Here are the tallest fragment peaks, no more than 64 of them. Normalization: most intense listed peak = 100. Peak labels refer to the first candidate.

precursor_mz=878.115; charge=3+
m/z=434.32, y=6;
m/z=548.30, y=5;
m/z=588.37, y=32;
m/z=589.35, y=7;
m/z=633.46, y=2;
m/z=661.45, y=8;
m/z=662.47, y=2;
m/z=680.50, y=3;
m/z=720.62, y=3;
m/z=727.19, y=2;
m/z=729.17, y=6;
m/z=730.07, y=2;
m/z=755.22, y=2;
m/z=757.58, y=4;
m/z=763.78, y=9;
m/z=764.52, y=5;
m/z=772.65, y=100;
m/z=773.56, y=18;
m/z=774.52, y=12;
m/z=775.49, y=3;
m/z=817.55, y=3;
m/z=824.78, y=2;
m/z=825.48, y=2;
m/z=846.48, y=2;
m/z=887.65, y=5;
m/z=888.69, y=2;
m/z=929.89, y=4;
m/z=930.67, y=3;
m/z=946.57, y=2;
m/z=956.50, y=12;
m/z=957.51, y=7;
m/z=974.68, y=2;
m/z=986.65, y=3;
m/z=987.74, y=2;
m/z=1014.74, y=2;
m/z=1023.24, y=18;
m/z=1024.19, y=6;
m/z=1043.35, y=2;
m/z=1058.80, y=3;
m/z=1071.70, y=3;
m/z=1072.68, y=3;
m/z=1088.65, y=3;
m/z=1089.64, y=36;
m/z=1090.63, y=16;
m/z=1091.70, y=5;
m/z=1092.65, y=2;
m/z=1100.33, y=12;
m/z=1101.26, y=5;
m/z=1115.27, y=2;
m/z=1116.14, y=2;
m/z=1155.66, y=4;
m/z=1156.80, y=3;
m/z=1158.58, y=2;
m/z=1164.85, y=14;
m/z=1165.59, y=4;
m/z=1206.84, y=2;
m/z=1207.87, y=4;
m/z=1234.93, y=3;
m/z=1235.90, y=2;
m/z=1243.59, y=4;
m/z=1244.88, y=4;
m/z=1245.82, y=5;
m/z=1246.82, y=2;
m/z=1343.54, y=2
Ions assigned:
588.37	y5
817.55	y7 +ND
680.50	y11++
772.65	y13++ +SP
929.89	y16++ +LSD
986.65	y17++ +L
1100.33	y19++ +NL
434.32	b1 +(+304.21)-E
548.30	b2 +N
661.45	b3 +L
887.65	b5 +LL
974.68	b6 +S
1089.64	b7 +D
1023.24	b15++
1058.80	b16++ +A
1115.27	b17++ +I
1071.70	b7-H2O
956.50	b14-H2O++
763.78	y13-H2O++ or y13-NH3++
589.35	y5 13C
662.47	b3 13C
888.69	b5 13C
1090.63	b7 13C
Call: (+304.21)-ENLLLSDSPPC(+57.02)RENDAIQTR
Confidence in the match: 99%
Modified residues: an iTRAQ 8-plex tag on the N-terminus and carbamidomethylation on C11; Protein: Rho-associated protein kinase 2 (Rock2, Q62868); Residues: 418-437; Precursor neutral mass: 2631.323 Da

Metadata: The biological source of the sample is Rattus rattus. Recorded for this sample: material: INS-1E insulinoma cells; strain: INS-1E. The protease used was trypsin. The spectra come from LTQ Orbitrap Velos, and fragmentation was by CID. The fragment scans are low resolution (about ±0.5 m/z).